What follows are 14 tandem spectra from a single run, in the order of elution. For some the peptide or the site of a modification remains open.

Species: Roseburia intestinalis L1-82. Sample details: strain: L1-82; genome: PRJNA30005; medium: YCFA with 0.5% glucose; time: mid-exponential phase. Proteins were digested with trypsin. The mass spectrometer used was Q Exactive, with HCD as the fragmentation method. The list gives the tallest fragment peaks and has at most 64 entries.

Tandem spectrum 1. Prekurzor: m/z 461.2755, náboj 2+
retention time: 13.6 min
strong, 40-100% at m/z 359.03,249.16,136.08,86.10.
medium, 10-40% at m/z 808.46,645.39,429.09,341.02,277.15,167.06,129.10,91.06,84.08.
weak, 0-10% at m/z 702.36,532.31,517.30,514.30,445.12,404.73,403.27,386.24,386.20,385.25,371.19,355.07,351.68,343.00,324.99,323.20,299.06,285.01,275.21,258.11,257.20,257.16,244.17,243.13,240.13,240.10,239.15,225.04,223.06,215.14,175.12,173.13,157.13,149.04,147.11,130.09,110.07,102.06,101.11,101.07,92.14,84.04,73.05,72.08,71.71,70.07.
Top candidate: LYLEQKK
Assignment confidence: confident
Could also be: none
Interpreted peaks: 84.04 is E-18 immonium | 84.08 is K-17 immonium | 86.10 is L/I immonium | 101.07 is Q immonium | 101.11 is K immonium | 102.06 is E immonium | 129.10 is y1-18 | 130.09 is y1-17 | 136.08 is Y immonium | 147.11 is y1 | 215.14 is internal LE-28 | 240.10 is internal EQ-18 | 243.13 is internal LE | 249.16 is a2 | 257.16 is internal QK | 257.20 is y2-18 | 258.11 is internal EQ | 275.21 is y2 | 277.15 is b2 | 323.20 is y5^2 | 371.19 is internal LEQ | 385.25 is y3-18 | 386.20 is internal EQK | 386.24 is y3-17 | 403.27 is y3 | 404.73 is y6^2 | 514.30 is y4-18 | 532.31 is y4 | 645.39 is y5 | 808.46 is y6

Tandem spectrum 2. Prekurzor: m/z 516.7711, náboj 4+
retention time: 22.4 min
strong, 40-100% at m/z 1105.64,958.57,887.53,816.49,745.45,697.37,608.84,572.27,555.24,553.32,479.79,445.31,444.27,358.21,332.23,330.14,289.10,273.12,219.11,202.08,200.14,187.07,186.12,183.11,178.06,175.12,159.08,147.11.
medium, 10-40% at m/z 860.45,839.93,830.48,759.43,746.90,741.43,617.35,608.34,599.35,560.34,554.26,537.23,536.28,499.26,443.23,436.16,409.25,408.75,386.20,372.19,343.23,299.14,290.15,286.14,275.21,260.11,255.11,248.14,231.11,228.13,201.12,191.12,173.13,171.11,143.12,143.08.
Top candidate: ASNIGEVC(cam)QFAAAGKDIGKK
Assignment confidence: confident
Could also be: none
Interpreted peaks: 143.08 is internal AA | 143.12 is internal IG-28 | 147.11 is y1 | 159.08 is b2 | 171.11 is internal IG | 186.12 is internal GK | 187.07 is internal GE | 191.12 is internal FA-28 | 200.14 is internal NI-28 | 202.08 is internal SN | 219.11 is internal FA | 228.13 is internal NI | 255.11 is b3-18 | 260.11 is internal VC(cam) | 273.12 is b3 | 275.21 is y2 | 286.14 is internal GEV | 289.10 is internal C(cam)Q | 290.15 is internal FAA | 332.23 is y3 | 358.21 is a4 | 372.19 is internal SNIG | 386.20 is b4 | 408.75 is y8^2 | 409.25 is y8^2 13C | 436.16 is internal C(cam)QF | 443.23 is b5 | 444.27 is y9^2 | 445.31 is y4 | 479.79 is y10^2 | 553.32 is y11^2 | 554.26 is b6-18 | 555.24 is b6-17 | 560.34 is y5 | 572.27 is b6 | 608.34 is y12-18^2 | 608.84 is y12-17^2 | 617.35 is y12^2 | 697.37 is y13^2 | 745.45 is y7 | 746.90 is y14^2 | 816.49 is y8 | 839.93 is y16^2 | 887.53 is y9 | 958.57 is y10 | 1105.64 is y11

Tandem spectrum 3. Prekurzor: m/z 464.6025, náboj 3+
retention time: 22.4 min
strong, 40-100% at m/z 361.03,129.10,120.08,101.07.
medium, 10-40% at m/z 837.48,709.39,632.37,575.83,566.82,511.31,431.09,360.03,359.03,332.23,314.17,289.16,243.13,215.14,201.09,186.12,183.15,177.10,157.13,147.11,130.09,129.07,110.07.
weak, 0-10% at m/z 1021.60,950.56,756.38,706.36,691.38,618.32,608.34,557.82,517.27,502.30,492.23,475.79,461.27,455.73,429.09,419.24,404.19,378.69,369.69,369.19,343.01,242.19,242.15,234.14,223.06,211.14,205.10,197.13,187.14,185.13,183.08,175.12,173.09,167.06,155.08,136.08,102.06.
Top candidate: GALEALKTFEGKK
Assignment confidence: confident
Could also be: none
Interpreted peaks: 101.07 is a2 | 102.06 is E immonium | 120.08 is F immonium | 129.07 is b2 | 129.10 is y1-18 | 130.09 is y1-17 | 147.11 is y1 | 157.13 is internal AL-28 | 173.09 is internal EA-28 | 183.08 is internal EA-18 | 185.13 is internal AL | 186.12 is internal GK | 201.09 is internal EA | 215.14 is internal LE-28 | 242.15 is b3 | 242.19 is internal LK | 243.13 is internal LE | 314.17 is internal ALE | 332.23 is y3 | 419.24 is y7^2 | 461.27 is y4 | 475.79 is y8^2 | 502.30 is y9-18^2 | 511.31 is y9^2 | 566.82 is y10-18^2 | 575.83 is y10^2 | 608.34 is y5 | 632.37 is y11^2 | 691.38 is y6-18 | 709.39 is y6 | 837.48 is y7 | 950.56 is y8 | 1021.60 is y9
Further peaks fit a co-eluting peptide: GFPIAM(ox)HTLDGGR, charge 3, m/z 463.23; its peaks: 175.12 is y1 | 205.10 is b2 | 289.16 is y3 | 404.19 is y4 | 517.27 is y5 | 618.32 is y6

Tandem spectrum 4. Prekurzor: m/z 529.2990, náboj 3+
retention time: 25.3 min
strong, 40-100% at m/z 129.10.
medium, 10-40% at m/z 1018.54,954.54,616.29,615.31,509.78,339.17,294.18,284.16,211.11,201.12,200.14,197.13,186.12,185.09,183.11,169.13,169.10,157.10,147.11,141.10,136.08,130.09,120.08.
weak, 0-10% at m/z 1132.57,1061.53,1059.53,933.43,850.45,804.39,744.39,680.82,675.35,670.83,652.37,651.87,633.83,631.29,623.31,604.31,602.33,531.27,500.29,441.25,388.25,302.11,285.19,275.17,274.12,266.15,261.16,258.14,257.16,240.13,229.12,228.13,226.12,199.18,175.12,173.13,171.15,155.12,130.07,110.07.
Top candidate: SPVVGKPAAMM(ox)LLQK
Assignment confidence: possible
Could also be: SPVVGKPAAM(ox)MLLQK - possible
The site of the modification is ambiguous.
Interpreted peaks (first sequence): 129.10 is y1-18 | 130.09 is y1-17 | 147.11 is y1 | 157.10 is a2 | 185.09 is b2 | 240.13 is internal PAA | 257.16 is y2-18 | 258.14 is y2-17 | 266.15 is b3-18 | 275.17 is y2 | 284.16 is b3 | 285.19 is internal VGK | 388.25 is y3 | 500.29 is y14^3 | 509.78 is y9^2 | 602.33 is y11^2 | 631.29 is internal PAAMM(ox)L | 651.87 is y12^2 | 652.37 is y12^2 13C | 850.45 is y7 | 954.54 is y9-64 | 1018.54 is y9

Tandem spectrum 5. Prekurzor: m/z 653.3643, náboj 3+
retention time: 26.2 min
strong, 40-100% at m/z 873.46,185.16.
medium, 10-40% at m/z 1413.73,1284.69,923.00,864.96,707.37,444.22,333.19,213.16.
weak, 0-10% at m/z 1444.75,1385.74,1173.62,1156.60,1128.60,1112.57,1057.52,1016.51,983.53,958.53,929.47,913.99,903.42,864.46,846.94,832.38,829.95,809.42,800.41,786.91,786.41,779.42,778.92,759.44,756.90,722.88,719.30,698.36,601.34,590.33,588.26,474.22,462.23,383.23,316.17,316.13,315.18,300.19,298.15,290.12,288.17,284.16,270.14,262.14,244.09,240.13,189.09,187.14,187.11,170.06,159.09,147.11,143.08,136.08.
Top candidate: IVSTINEVREQVKEWK
Assignment confidence: confident
Could also be: none
Interpreted peaks: 147.11 is y1 | 159.09 is W immonium | 185.16 is a2 | 187.11 is internal VS | 189.09 is internal ST | 213.16 is b2 | 244.09 is internal NE | 300.19 is b3 | 315.18 is y2-18 | 316.13 is internal EW | 316.17 is y2-17 | 333.19 is y2 | 383.23 is b4-18 | 444.22 is y3-18 | 462.23 is y3 | 590.33 is y4 | 601.34 is y9^2 | 722.88 is y11^2 | 779.42 is y12^2 | 829.95 is y13^2 | 864.46 is y14-18^2 | 864.96 is y14-17^2 | 873.46 is y14^2 | 913.99 is y15-18^2 | 923.00 is y15^2 | 929.47 is y7-17 | 1444.75 is y11

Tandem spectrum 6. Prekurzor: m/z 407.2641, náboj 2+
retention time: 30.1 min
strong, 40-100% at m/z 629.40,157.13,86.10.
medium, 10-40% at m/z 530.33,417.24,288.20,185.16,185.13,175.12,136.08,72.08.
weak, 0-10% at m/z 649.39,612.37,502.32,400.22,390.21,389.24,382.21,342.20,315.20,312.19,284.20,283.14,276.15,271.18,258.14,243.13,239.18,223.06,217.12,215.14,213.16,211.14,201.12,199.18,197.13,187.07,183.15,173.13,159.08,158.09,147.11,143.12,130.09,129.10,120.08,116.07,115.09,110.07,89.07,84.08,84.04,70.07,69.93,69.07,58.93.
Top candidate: AIVLELR
Assignment confidence: confident
Could also be: none
Interpreted peaks: 72.08 is V immonium | 84.04 is E-18 immonium | 86.10 is L/I immonium | 157.13 is a2 | 158.09 is y1-17 | 175.12 is y1 | 185.13 is b2 | 185.16 is internal IV-28 | 213.16 is internal IV | 215.14 is internal LE-28 | 243.13 is internal LE | 271.18 is y2-17 | 284.20 is b3 | 288.20 is y2 | 315.20 is y5^2 | 342.20 is internal VLE | 400.22 is y3-17 | 417.24 is y3 | 530.33 is y4 | 612.37 is y5-17 | 629.40 is y5

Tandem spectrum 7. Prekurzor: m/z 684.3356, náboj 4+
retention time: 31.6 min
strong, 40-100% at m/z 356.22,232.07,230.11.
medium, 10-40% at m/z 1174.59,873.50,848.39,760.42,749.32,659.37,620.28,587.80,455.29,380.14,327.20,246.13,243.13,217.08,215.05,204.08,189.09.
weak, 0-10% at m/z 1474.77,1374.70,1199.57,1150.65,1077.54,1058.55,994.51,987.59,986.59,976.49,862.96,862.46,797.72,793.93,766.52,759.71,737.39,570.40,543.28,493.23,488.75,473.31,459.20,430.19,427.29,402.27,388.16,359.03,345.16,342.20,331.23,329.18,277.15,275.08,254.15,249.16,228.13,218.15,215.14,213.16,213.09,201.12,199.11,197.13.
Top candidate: AC(cam)LNC(cam)GATYHIVSIPTKVEGIC(cam)DR
Assignment confidence: confident
Could also be: none
Interpreted peaks: 204.08 is a2 | 217.08 is y3-17^2 | 230.11 is internal GAT | 232.07 is b2 | 327.20 is internal PTK | 345.16 is b3 | 388.16 is internal C(cam)LN | 459.20 is b4 | 488.75 is y8^2 | 587.80 is y10^2 | 620.28 is y5 | 737.39 is y13^2 | 749.32 is y6 | 793.93 is y14^2 | 848.39 is y7 | 862.46 is y15^2 | 862.96 is y15^2 13C | 976.49 is y8 | 994.51 is y17^2 | 1058.55 is y19^2 | 1077.54 is y9 | 1174.59 is y10 | 1374.70 is y12
Further peaks fit a co-eluting peptide: SEYLLTGEAAIAK, charge 2, m/z 683.37; its peaks: 218.15 is y2 | 331.23 is y3 | 380.14 is b3 | 402.27 is y4 | 473.31 is y5 | 493.23 is b4 | 659.37 is y7 | 760.42 is y8 | 873.50 is y9 | 986.59 is y10

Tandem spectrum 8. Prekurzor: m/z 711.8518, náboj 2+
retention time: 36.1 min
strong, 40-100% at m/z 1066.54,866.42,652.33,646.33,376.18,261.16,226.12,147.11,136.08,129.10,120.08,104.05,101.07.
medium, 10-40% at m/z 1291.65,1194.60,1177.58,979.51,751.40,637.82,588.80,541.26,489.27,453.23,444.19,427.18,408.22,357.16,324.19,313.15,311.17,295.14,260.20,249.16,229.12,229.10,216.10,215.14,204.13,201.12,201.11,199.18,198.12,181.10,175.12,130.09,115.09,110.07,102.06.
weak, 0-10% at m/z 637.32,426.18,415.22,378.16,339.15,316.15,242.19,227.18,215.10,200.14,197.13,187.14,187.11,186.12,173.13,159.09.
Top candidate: MPQSIDVYLDGGK
Assignment confidence: confident
Could also be: none
Interpreted peaks: 101.07 is Q immonium | 104.05 is M immonium | 129.10 is y1-18 | 130.09 is y1-17 | 136.08 is Y immonium | 147.11 is y1 | 173.13 is internal SI-28 | 186.12 is y2-18 | 187.11 is y2-17 | 198.12 is internal PQ-28 | 201.11 is a2 | 201.12 is internal SI | 204.13 is y2 | 215.10 is internal DV | 216.10 is internal QS | 226.12 is internal PQ | 229.10 is b2 | 229.12 is internal ID | 261.16 is y3 | 295.14 is internal PQS-18 | 313.15 is internal PQS | 316.15 is internal SID | 339.15 is b3-18 | 357.16 is b3 | 376.18 is y4 | 378.16 is internal DVY | 415.22 is internal SIDV | 426.18 is b4-18 | 444.19 is b4 | 489.27 is y5 | 541.26 is internal PQSID | 588.80 is y11-18^2 | 637.32 is y12-18^2 | 637.82 is y12-17^2 | 646.33 is y12^2 | 652.33 is y6 | 751.40 is y7 | 866.42 is y8 | 979.51 is y9 | 1066.54 is y10 | 1177.58 is y11-17 | 1194.60 is y11 | 1291.65 is y12

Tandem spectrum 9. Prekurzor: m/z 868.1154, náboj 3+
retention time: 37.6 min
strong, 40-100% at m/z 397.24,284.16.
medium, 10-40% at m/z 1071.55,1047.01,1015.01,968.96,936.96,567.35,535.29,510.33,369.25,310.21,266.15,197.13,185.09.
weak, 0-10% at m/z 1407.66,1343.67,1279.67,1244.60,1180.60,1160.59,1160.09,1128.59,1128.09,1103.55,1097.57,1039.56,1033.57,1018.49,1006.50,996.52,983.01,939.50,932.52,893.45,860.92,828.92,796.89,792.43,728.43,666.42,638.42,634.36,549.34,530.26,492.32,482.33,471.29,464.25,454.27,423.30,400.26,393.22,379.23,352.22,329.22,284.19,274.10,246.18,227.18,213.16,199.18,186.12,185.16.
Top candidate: SPVILGVSEGAGKYM(ox)TGFGTVAAM(ox)VK
Assignment confidence: confident
Could also be: none
Interpreted peaks: 185.09 is b2 | 185.16 is internal VI-28 | 186.12 is internal GK | 197.13 is internal PV | 199.18 is internal IL-28 | 213.16 is internal VI | 227.18 is internal IL | 246.18 is y2 | 266.15 is b3-18 | 274.10 is internal SEG | 284.16 is b3 | 310.21 is internal PVI | 329.22 is y3-64 | 369.25 is a4 | 379.23 is b4-18 | 393.22 is y3 | 397.24 is b4 | 400.26 is y4-64 | 423.30 is internal PVIL | 464.25 is y4 | 471.29 is y5-64 | 482.33 is a5 | 492.32 is b5-18 | 510.33 is b5 | 535.29 is y5 | 549.34 is b6-18 | 567.35 is b6 | 634.36 is y6 | 638.42 is a7 | 666.42 is b7 | 728.43 is y8-64 | 792.43 is y8 | 796.89 is y15^2 | 828.92 is y17-64^2 | 860.92 is y17^2 | 932.52 is y10-64 | 936.96 is y19-64^2 | 968.96 is y19^2 | 996.52 is y10 | 1015.01 is y21-64^2 | 1018.49 is y20^2 | 1033.57 is y11-64 | 1047.01 is y21^2 | 1071.55 is y22-64^2 | 1097.57 is y11 | 1103.55 is y22^2 | 1128.09 is y23-64^2 | 1128.59 is y23-64^2 13C | 1160.09 is y23^2 | 1160.59 is y23^2 13C | 1180.60 is y12-64 | 1244.60 is y12 | 1343.67 is y13-64 | 1407.66 is y13

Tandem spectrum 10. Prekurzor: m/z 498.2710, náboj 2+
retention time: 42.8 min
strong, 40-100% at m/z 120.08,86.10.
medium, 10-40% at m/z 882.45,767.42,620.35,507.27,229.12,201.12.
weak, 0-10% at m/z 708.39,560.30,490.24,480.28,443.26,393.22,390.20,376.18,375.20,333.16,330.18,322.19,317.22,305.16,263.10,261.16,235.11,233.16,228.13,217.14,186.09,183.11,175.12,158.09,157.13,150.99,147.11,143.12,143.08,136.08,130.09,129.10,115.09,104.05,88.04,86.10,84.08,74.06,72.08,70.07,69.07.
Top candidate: IDFINAFR
Assignment confidence: confident
Could also be: none
Interpreted peaks: 86.10 is L/I immonium | 88.04 is D immonium | 120.08 is F immonium | 158.09 is y1-17 | 175.12 is y1 | 186.09 is internal NA | 201.12 is a2 | 228.13 is internal IN | 229.12 is b2 | 233.16 is internal FI-28 | 235.11 is internal DF-28 | 261.16 is internal FI | 263.10 is internal DF | 305.16 is y2-17 | 322.19 is y2 | 333.16 is internal NAF | 375.20 is internal FIN | 376.18 is b3 | 393.22 is y3 | 490.24 is y4-17 | 507.27 is y4 | 620.35 is y5 | 767.42 is y6 | 882.45 is y7

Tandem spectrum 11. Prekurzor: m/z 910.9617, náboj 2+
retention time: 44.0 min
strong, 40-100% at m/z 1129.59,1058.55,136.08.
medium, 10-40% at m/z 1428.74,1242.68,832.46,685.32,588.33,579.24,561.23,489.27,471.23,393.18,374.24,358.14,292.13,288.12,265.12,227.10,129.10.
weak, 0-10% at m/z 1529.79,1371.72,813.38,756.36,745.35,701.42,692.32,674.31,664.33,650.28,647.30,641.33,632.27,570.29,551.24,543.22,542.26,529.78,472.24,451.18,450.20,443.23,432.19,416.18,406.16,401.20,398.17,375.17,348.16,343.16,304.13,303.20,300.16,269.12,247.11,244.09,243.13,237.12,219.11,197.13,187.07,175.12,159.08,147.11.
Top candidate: GAYTGEIAPEMLVDAGVK
Assignment confidence: confident
Could also be: none
Interpreted peaks: 129.10 is y1-18 | 136.08 is Y immonium | 147.11 is y1 | 159.08 is internal TG | 187.07 is internal GE | 227.10 is internal PE | 237.12 is internal YT-28 | 243.13 is internal EI | 244.09 is internal DAG | 247.11 is internal YT-18 | 265.12 is internal YT | 288.12 is internal TGE | 292.13 is b3 | 300.16 is internal GEI | 303.20 is y3 | 343.16 is internal VDAG | 358.14 is internal PEM | 374.24 is y4 | 375.17 is b4-18 | 393.18 is b4 | 401.20 is internal TGEI | 432.19 is b5-18 | 450.20 is b5 | 451.18 is internal YTGE | 471.23 is internal PEML | 472.24 is y5-17 | 489.27 is y5 | 529.78 is y10^2 | 551.24 is a6 | 561.23 is b6-18 | 570.29 is internal PEMLV | 579.24 is b6 | 588.33 is y6 | 664.33 is a7 | 674.31 is b7-18 | 685.32 is internal PEMLVD | 692.32 is b7 | 701.42 is y7 | 745.35 is b8-18 | 832.46 is y8 | 1058.55 is y10 | 1129.59 is y11 | 1242.68 is y12 | 1371.72 is y13 | 1428.74 is y14 | 1529.79 is y15

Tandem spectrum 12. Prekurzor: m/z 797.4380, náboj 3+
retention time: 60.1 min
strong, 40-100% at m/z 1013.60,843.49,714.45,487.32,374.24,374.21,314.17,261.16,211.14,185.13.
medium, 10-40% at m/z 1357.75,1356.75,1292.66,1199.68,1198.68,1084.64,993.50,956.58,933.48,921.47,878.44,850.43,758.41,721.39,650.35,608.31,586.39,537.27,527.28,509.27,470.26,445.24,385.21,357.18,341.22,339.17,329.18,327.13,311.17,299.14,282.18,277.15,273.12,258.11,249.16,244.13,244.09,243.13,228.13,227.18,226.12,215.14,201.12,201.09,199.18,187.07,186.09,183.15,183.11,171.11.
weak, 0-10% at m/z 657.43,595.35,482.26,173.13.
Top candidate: ALEAPLYYISANAGLEGAVIINK
Assignment confidence: confident
Could also be: none
Interpreted peaks: 171.11 is internal GL | 173.13 is internal IS-28 | 183.11 is internal IS-18 | 183.15 is internal PL-28 | 185.13 is b2 | 186.09 is internal AN | 187.07 is internal EG | 199.18 is internal II-28 | 201.09 is internal EA | 201.12 is internal IS | 211.14 is internal PL | 215.14 is internal LE-28 | 227.18 is internal II | 228.13 is internal IN | 243.13 is internal LE | 244.13 is y2-17 | 249.16 is internal LY-28 | 258.11 is internal EGA | 261.16 is y2 | 273.12 is internal SAN | 277.15 is internal LY | 282.18 is internal APL | 299.14 is internal YY-28 | 314.17 is b3 | 327.13 is internal YY | 341.22 is internal IIN | 357.18 is internal GLEG | 374.21 is internal PLY | 374.24 is y3 | 385.21 is b4 | 445.24 is internal APLY | 482.26 is b5 | 487.32 is y4 | 537.27 is internal PLYY | 586.39 is y5 | 595.35 is b6 | 650.35 is internal PLYYI | 657.43 is y6 | 714.45 is y7 | 758.41 is b7 | 843.49 is y8 | 921.47 is b8 | 956.58 is y9 | 1013.60 is y10 | 1084.64 is y11 | 1198.68 is y12 | 1199.68 is y12 13C | 1356.75 is y14 | 1357.75 is y14 13C

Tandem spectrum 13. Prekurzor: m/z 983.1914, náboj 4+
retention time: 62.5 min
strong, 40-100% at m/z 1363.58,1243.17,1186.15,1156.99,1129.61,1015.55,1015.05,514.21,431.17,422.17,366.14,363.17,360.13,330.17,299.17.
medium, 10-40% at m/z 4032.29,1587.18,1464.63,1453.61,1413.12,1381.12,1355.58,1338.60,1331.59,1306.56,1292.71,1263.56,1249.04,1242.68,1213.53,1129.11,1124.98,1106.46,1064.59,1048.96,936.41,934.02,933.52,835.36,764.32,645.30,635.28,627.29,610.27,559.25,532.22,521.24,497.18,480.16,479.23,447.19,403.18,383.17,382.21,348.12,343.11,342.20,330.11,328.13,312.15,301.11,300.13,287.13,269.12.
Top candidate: MNNATIIDTMVNDALTDAFNHYHMM(ox)ITAENVC(cam)DK
Assignment confidence: possible
Could also be: MNNATIIDTMVNDALTDAFNHYHM(ox)MITAENVC(cam)DK - possible
The site of the modification is ambiguous.
Interpreted peaks (first sequence): 269.12 is internal NAT-18 | 287.13 is internal NAT | 300.13 is internal NNA | 301.11 is internal NDA | 312.15 is internal IDT-18 | 330.11 is internal DTM-18 | 330.17 is internal IDT | 342.20 is internal IID | 343.11 is b3-17 | 348.12 is internal DTM | 360.13 is b3 | 403.18 is a4 | 422.17 is y3 | 431.17 is b4 | 447.19 is internal DTMV | 514.21 is b5-18 | 521.24 is y4 | 532.22 is b5 | 627.29 is b6-18 | 635.28 is y5 | 645.30 is b6 | 764.32 is y6 | 835.36 is y7 | 936.41 is y8 | 1048.96 is y17^2 | 1106.46 is y18^2 | 1124.98 is y19-64^2 | 1156.99 is y19^2 | 1213.53 is y20^2 | 1249.04 is y21^2 | 1263.56 is y11-64 | 1306.56 is y22^2 | 1331.59 is y23-64^2 | 1363.58 is y23^2 | 1381.12 is y24-64^2 | 1413.12 is y24^2 | 1464.63 is y12

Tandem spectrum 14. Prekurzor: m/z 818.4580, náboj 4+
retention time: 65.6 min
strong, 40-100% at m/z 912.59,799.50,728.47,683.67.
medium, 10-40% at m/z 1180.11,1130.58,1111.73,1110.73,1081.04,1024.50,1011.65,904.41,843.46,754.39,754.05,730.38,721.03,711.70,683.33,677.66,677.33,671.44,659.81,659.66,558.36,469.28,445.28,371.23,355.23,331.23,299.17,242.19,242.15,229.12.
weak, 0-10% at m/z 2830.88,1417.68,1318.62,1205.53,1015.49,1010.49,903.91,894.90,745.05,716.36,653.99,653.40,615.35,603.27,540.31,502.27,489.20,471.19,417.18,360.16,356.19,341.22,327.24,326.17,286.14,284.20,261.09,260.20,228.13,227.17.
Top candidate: LKEMLDIPVFHDDQHGTAIVVLAGIINALK
Assignment confidence: confident
Could also be: none
Interpreted peaks: 227.17 is internal II | 228.13 is internal IN | 229.12 is internal LD | 242.15 is internal LAG | 242.19 is b2 | 260.20 is y2 | 261.09 is internal EM | 284.20 is internal AIV | 299.17 is internal INA | 326.17 is internal DIP | 331.23 is y3 | 341.22 is internal IIN | 355.23 is internal LAGI | 360.16 is internal MLD | 371.23 is b3 | 445.28 is y4 | 489.20 is internal EMLD | 502.27 is b4 | 558.36 is y5 | 615.35 is b5 | 659.66 is b17^3 | 671.44 is y6 | 683.33 is b18^3 | 683.67 is b18^3 13C | 721.03 is b19^3 | 728.47 is y7 | 730.38 is b6 | 754.05 is b20^3 | 754.39 is b20^3 13C | 799.50 is y8 | 843.46 is b7 | 912.59 is y9 | 1011.65 is y10 | 1015.49 is b18-18^2 | 1024.50 is b18^2 | 1081.04 is b19^2 | 1110.73 is y11 | 1130.58 is b20^2 | 1180.11 is b21^2